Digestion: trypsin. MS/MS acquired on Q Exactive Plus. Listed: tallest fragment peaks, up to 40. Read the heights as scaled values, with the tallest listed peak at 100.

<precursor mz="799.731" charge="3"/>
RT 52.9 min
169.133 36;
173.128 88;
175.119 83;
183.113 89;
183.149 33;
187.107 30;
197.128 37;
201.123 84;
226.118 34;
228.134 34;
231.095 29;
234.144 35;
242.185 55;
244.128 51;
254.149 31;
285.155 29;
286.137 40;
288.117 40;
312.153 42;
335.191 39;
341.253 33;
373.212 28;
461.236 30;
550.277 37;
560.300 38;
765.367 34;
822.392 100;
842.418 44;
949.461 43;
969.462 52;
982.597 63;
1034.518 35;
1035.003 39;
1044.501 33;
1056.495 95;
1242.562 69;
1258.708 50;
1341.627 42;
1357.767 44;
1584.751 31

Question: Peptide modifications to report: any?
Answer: Yes, namely carbamidomethylation on E12.

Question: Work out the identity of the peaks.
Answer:
mz,ion
173.128,a2
183.113,b2-H2O
201.123,b2
231.095,int(TE)
234.144,y2
244.128,int(DK)
286.137,int(VE[+57.0215])
288.117,int(TEG)
312.153,b3-H2O
335.191,y3
550.277,y6
765.367,y8
822.392,y9
842.418,y16 2+
949.461,y18 2+
969.462,y10
1034.518,y20 2+
1056.495,y11
1242.562,y12
1341.627,y13
1584.751,y15

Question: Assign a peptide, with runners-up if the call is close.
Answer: VTEGLDVVDKVE[+57.0215]SFGSQSGATSK
Est. probability: 0.90

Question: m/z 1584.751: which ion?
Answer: The peak at m/z 1584.751 is the ion y15, which here means the last 15 residues (DKVESFGSQSGATSK), charge 1+.

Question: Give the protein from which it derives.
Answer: Peptidyl-prolyl cis-trans isomerase (PHATRDRAFT_34933, B7FX39), residues 132 to 154.